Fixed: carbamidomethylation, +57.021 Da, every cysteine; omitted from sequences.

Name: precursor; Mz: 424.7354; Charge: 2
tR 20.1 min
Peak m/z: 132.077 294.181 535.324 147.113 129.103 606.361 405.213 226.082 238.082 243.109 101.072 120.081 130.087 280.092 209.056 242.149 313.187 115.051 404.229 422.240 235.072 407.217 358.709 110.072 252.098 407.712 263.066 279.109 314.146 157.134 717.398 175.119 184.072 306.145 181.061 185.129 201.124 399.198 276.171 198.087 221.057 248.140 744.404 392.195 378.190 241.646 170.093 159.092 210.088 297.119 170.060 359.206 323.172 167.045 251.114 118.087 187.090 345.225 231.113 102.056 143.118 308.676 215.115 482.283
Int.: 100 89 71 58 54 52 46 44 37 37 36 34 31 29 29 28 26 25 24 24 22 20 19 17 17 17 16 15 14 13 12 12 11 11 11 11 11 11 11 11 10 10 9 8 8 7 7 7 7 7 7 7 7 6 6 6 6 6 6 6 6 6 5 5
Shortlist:
* NQALQFK, 0.99
PTMs: none
Backbone bonds with an ion: 5 of 6
Peak annotations: immonium Q 101.072 | immonium F 120.081 | y1-18 129.103 | y1-17 130.087 | y1 147.113 | AL-28 internal 157.134 | AL internal 185.129 | a2 215.115 | b2-17 226.082 | LQ internal 242.149 | b2 243.109 | y2-18 276.171 | y2 294.181 | b3-17 297.119 | QAL internal 313.187 | b3 314.146 | y3-18 404.229 | y3-17 405.213 | y3 422.240 | y4 535.324 | y5 606.361 | y6-17 717.398

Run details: The proteins underwent trypsin digestion. The measurements used Q Exactive HF as the mass spectrometer and HCD for fragmentation.